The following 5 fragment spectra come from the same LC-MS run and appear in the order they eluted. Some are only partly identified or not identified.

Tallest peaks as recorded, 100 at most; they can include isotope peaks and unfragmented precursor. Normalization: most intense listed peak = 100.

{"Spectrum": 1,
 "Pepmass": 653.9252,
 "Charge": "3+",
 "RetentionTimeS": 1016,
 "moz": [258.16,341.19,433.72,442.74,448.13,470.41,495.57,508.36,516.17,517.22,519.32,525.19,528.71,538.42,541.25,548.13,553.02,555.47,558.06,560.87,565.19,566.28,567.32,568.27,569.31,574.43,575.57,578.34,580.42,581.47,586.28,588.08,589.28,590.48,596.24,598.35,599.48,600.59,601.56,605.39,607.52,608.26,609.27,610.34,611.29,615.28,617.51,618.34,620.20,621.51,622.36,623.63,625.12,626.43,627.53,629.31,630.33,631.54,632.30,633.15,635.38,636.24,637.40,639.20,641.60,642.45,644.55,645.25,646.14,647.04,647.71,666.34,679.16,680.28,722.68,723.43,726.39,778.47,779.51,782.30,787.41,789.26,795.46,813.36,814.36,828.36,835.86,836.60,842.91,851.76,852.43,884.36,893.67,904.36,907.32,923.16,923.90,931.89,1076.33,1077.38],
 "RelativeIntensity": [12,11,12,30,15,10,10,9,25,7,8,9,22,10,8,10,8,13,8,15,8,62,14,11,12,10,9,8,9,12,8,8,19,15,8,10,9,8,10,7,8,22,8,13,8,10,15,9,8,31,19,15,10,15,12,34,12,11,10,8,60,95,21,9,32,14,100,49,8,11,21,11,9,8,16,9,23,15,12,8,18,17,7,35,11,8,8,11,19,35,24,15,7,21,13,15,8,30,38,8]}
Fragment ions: 341.19 = y(3) +GHK | 566.28 = y(5) +PQ | 726.39 = y(6) +C[Carbamidomethyl] | 813.36 = y(7) +S | 884.36 = y(8) +A | 442.74 = y(8)++ | 528.71 = y(10)++ +GD | 586.28 = y(11)++ +D | 666.34 = y(12)++ +C[Carbamidomethyl] | 787.41 = y(14)++ +EL | 851.76 = y(15)++ +E | 931.89 = y(16)++ +C[Carbamidomethyl] | 258.16 = b(2) +PC[Carbamidomethyl] | 516.17 = b(4) +EE | 629.31 = b(5) +L | 789.26 = b(6) +C[Carbamidomethyl] | 904.36 = b(7) +D | 1076.33 = b(9) +GD | 574.43 = b(10)++ +A | 907.32 = b(16)++ | 795.46 = y(7)-H2O | 517.22 = b(4) isotope | 567.32 = y(5) isotope | 630.33 = b(5) isotope | 814.36 = y(7) isotope | 1077.38 = b(9) isotope
Candidates:
1) PC[Carbamidomethyl]EELC[Carbamidomethyl]DGDASC[Carbamidomethyl]PQGHK, probability 99%
Calculated mass: 1958.7557 Da
Mass error: -1.0 ppm
Explained intensity: 32%

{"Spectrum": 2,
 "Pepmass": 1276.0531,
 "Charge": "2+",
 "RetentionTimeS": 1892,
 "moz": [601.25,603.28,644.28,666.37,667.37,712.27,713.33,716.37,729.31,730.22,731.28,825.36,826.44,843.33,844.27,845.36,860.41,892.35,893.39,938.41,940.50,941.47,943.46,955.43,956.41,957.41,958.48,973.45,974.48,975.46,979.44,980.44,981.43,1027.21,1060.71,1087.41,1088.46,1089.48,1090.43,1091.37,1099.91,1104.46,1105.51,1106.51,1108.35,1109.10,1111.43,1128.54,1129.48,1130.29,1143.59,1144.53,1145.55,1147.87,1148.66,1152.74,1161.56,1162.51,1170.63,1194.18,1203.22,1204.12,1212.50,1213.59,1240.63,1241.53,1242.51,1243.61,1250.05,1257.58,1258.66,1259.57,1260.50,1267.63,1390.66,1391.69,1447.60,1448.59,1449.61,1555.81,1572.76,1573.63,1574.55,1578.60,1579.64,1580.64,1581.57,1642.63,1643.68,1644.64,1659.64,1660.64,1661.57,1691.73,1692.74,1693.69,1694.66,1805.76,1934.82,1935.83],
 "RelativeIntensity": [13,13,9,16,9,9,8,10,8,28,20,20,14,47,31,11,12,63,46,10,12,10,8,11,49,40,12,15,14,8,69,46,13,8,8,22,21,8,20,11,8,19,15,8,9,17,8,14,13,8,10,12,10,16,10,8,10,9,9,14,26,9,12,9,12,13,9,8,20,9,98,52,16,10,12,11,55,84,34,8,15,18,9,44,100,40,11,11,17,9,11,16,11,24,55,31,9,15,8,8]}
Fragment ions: 666.37 = y(6) | 892.35 = y(8) +PE | 979.44 = y(9) +S | 1390.66 = y(13) | 1447.60 = y(14) +G | 1578.60 = y(15) +M | 1691.73 = y(16) +I | 860.41 = b(8) | 973.45 = b(9) +I | 1104.46 = b(10) +M | 1161.56 = b(11) +G | 1572.76 = b(15) | 1659.64 = b(16) +S | 1090.43 = y(10)-NH3 | 1257.58 = y(12)-H2O | 601.25 = b(6)-NH3 | 729.31 = b(7)-H2O | 730.22 = b(7)-NH3 | 843.33 = b(8)-NH3 | 955.43 = b(9)-H2O | 956.41 = b(9)-NH3 | 1087.41 = b(10)-NH3 | 1144.53 = b(11)-NH3 | 1642.63 = b(16)-NH3 | 667.37 = y(6) isotope | 844.27 = b(8)-NH3 isotope | 893.39 = y(8) isotope | 980.44 = y(9) isotope | 1091.37 = y(10)-NH3 isotope | 1105.51 = b(10) isotope | 1145.55 = b(11)-NH3 isotope | 1162.51 = b(11) isotope | 1391.69 = y(13) isotope | 1573.63 = b(15) isotope
Candidates:
1) QESSGEEIIMGDPAQSPESKDSTE, probability 90%
Calculated mass: 2550.0915 Da
Mass error: +0.0 ppm
Explained intensity: 40%

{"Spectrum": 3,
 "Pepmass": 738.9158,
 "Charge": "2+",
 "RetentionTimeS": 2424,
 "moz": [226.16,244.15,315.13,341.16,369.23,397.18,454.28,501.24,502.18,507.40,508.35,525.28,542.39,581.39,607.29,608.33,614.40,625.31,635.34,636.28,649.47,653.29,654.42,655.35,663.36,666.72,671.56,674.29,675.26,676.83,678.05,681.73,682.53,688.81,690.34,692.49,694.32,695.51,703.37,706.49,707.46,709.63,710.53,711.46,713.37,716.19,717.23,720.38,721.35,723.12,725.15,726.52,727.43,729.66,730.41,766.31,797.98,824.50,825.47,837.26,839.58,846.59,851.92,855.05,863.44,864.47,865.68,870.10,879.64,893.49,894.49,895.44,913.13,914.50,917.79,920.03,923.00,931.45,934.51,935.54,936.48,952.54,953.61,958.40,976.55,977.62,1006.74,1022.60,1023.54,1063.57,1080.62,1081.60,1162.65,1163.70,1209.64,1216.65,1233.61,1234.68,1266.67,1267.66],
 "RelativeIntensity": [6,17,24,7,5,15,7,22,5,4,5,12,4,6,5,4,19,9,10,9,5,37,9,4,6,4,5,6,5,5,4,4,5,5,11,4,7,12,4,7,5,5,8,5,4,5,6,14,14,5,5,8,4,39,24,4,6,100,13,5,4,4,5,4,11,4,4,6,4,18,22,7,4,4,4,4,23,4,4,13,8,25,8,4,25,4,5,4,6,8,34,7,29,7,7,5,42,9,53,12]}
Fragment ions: 244.15 = y(2) +PK | 315.13 = y(3) +A | 501.24 = y(4) +W | 614.40 = y(5) +L | 824.50 = y(7) +PI | 952.54 = y(8) +Q | 1080.62 = y(9) +Q | 1209.64 = y(10) +E | 1266.67 = y(11) +G | 690.34 = y(12)++ +L | 397.18 = b(4) | 525.28 = b(5) +Q | 653.29 = b(6) +Q | 863.44 = b(8) +PI | 976.55 = b(9) +L | 1162.65 = b(10) +W | 1233.61 = b(11) +A | 226.16 = y(2)-H2O | 934.51 = y(8)-H2O | 935.54 = y(8)-NH3 | 1063.57 = y(9)-NH3 | 635.34 = b(6)-H2O | 1216.65 = b(11)-NH3 | 369.23 = a(4) | 729.66 = precursor-H2O++ | 502.18 = y(4) isotope | 654.42 = b(6) isotope | 825.47 = y(7) isotope | 864.47 = b(8) isotope | 936.48 = y(8)-NH3 isotope | 953.61 = y(8) isotope | 977.62 = b(9) isotope | 1081.60 = y(9) isotope | 1163.70 = b(10) isotope | 1234.68 = b(11) isotope | 1267.66 = y(11) isotope
Candidates:
1) PLGEQQPILWAPK, probability 99%
Calculated mass: 1475.8136 Da
Mass error: +2.3 ppm
Explained intensity: 61%

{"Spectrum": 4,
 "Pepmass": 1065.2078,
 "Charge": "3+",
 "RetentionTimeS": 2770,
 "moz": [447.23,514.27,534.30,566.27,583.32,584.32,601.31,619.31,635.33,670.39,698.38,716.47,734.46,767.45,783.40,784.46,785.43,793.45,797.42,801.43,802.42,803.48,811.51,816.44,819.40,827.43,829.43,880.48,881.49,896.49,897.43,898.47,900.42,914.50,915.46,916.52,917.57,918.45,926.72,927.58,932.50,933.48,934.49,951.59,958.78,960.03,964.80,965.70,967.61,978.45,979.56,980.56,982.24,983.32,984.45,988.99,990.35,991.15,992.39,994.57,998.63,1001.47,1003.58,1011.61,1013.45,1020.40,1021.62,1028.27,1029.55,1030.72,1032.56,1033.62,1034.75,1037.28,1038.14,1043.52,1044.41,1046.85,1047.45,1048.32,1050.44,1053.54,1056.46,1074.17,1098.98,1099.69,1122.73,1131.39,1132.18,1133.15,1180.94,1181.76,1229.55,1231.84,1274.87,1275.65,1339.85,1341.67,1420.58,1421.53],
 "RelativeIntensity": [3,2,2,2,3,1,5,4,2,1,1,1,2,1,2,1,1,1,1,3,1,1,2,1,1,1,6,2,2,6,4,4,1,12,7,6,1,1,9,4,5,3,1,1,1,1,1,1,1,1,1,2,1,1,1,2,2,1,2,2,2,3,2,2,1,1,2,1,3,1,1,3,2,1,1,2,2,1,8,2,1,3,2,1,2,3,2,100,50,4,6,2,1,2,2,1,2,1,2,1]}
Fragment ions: 829.43 = y(15)++ | 926.72 = y(17)++ +PP | 1131.39 = y(21)++ | 1180.94 = y(22)++ +V | 1274.87 = y(24)++ +ST | 932.50 = b(9) | 1029.55 = b(10) +P | 914.50 = b(9)-H2O | 915.46 = b(9)-H2O isotope | 933.48 = b(9) isotope | 1030.72 = b(10) isotope
Candidates:
1) MLSALESTVPPSQPPPVGTSAIHM[Oxidation]SLLEMR with an M+1 precursor, probability 50%
2) MLSALESTVPPSQPPPVGTSAIHMSLLEM[Oxidation]R with an M+1 precursor, probability 35%
3) something else, probability 15%
The doubt is over which residue is modified.

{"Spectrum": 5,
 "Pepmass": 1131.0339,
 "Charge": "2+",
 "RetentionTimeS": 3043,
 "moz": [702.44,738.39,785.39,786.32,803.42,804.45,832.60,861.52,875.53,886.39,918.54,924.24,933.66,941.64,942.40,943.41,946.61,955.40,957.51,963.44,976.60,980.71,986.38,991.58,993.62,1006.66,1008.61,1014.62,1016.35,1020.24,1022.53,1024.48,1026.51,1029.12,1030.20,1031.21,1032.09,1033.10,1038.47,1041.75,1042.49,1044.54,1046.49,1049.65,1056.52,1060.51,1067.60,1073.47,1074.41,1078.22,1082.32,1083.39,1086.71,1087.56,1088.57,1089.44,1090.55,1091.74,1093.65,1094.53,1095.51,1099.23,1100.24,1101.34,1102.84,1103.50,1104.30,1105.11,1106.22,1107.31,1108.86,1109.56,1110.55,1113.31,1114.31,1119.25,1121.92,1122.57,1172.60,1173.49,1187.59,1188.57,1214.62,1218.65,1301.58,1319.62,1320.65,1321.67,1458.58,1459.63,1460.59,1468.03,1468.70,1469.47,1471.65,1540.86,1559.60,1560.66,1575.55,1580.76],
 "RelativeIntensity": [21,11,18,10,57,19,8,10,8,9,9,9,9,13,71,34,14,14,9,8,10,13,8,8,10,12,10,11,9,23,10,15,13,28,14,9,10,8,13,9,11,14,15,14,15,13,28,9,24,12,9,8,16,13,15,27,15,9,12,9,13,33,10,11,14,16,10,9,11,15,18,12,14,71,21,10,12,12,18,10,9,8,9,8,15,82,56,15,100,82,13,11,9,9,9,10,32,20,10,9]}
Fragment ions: 942.40 = y(7) | 1089.44 = y(8) +F | 1458.58 = y(13) | 1559.60 = y(14) +T | 702.44 = b(6) | 803.42 = b(7) +T | 957.51 = b(9) +PG | 1044.54 = b(10) +S | 1172.60 = b(12) +GA | 1319.62 = b(13) +F | 785.39 = b(7)-H2O | 1026.51 = b(10)-H2O | 1121.92 = precursor-H2O++ | 804.45 = b(7) isotope | 943.41 = y(7) isotope | 1090.55 = y(8) isotope | 1173.49 = b(12) isotope | 1320.65 = b(13) isotope | 1459.63 = y(13) isotope | 1560.66 = y(14) isotope
Candidates:
1) LKESLMTPGSGAFPYQSDFW, probability 99%
Calculated mass: 2260.0511 Da
Mass error: +1.0 ppm
Explained intensity: 41%

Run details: Instrument used: Orbitrap Fusion ETD. Fragmentation used: CID. Expect fragment mass errors of up to 0.5 m/z. Sample: chemically synthesised peptides.